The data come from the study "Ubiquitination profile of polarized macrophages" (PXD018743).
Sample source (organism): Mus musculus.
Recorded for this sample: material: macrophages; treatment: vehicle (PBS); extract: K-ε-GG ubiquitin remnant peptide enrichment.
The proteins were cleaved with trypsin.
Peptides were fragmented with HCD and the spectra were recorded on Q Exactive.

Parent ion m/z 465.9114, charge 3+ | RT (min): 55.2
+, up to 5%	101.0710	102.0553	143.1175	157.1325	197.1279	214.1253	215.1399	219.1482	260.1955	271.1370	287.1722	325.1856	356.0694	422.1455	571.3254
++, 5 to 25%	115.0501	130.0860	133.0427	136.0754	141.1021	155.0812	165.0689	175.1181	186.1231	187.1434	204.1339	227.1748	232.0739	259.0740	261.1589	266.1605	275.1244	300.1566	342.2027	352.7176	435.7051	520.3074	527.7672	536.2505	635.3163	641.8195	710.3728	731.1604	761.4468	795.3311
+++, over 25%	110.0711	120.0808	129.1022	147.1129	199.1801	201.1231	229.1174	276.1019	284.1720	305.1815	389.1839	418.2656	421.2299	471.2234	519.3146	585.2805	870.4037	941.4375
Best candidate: ILDIAC[Carbamidomethyl]W[Trp->Kynurenin]VHHK [90%]
Formula: C63H98N18O16S | Monoisotopic mass: 1394.7129 Da | Error: -0.4 ppm | Cleavages seen: 9 of 10 | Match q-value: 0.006 | Protein: Cathepsin D (Ctsd, P18242) | Protein's organism: Mus musculus | Residues the ladder does not order: W7-V8
Peak identities: immonium H at 110.07, y1-H2O at 129.10, y1-NH3 at 130.09, immonium C(cam) at 133.04, y1 at 147.11, a2 at 199.18, int. LD-CO at 201.12, b2 at 227.17, int. LD at 229.12, int. AC[Carbamidomethyl] at 232.07, y2-H2O at 266.16, int. HH at 275.12, y2 at 284.17, int. DIA at 300.16, b3 at 342.20, y3 at 421.23, y6 2+ at 435.71, y7 2+ at 471.22, y8 2+ at 527.77, y9 2+ at 585.28, y10 2+ at 641.82, y5 at 710.37, y6 at 870.40, y7 at 941.44